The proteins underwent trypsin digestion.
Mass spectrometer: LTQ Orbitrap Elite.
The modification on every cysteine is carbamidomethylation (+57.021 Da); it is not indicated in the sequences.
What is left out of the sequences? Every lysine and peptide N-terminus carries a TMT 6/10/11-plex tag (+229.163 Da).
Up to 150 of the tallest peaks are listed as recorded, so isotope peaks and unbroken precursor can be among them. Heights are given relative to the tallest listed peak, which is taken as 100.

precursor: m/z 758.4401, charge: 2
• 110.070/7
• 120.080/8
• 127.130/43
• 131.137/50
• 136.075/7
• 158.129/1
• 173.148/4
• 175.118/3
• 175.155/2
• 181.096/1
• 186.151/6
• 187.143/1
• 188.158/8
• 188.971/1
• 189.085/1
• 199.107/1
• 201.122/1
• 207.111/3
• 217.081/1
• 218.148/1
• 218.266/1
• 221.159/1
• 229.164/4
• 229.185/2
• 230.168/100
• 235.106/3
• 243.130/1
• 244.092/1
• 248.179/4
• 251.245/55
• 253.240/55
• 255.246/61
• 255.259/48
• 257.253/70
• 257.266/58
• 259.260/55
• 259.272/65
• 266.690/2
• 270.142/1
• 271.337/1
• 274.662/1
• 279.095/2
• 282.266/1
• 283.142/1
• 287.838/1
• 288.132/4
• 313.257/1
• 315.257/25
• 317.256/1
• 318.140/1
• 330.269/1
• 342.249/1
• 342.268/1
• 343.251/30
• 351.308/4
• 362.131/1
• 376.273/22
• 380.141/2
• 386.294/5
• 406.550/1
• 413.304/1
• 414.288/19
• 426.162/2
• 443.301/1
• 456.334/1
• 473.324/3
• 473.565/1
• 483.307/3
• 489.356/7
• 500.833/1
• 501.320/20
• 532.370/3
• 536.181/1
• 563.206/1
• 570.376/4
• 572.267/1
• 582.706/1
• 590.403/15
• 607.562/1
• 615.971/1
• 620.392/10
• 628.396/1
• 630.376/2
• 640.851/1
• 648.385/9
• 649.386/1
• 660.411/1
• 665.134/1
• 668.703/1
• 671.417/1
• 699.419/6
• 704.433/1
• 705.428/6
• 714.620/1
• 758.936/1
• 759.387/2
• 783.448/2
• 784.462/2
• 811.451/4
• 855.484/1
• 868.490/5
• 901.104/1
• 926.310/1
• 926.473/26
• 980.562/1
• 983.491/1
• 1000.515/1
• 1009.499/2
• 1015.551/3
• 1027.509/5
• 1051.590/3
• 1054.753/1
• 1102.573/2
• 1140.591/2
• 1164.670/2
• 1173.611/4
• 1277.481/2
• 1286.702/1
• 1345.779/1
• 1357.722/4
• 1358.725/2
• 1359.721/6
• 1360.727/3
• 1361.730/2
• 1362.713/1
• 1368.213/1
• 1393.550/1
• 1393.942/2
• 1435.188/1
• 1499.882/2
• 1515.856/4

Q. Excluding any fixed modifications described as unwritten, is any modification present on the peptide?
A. No modifications to list.

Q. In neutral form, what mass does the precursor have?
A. It is 1514.866 Da, since (m/z − 1.00728) × 2 gives that value.

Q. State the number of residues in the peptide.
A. 9 amino acid residues.

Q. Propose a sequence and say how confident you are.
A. LASFYDTIK
Confidence: very high
Alternatives: none in contention

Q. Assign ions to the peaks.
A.
y1: 376.273
y2: 489.356
y3: 590.403
y4: 705.428
y5: 868.490
y6: 1015.551
b1: 343.251
b2: 414.288
b3: 501.320
b4: 648.385
b5: 811.451
b6: 926.473
b3-H2O: 483.307
b4-H2O: 630.376
a1: 315.257
a2: 386.294
a3: 473.324
a4: 620.392
a5: 783.448
int YDT-H2O: 362.131
int YDT: 380.141
int FYD: 426.162
imm(F): 120.080
imm(Y): 136.075
cleaved tag: 230.168
tag reporter: 127.130
tag reporter: 131.137
b4 iso1: 649.386

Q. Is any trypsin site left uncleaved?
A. None present.

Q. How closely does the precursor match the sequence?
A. The m/z calculates to 758.4448, so the error is -6.2 ppm.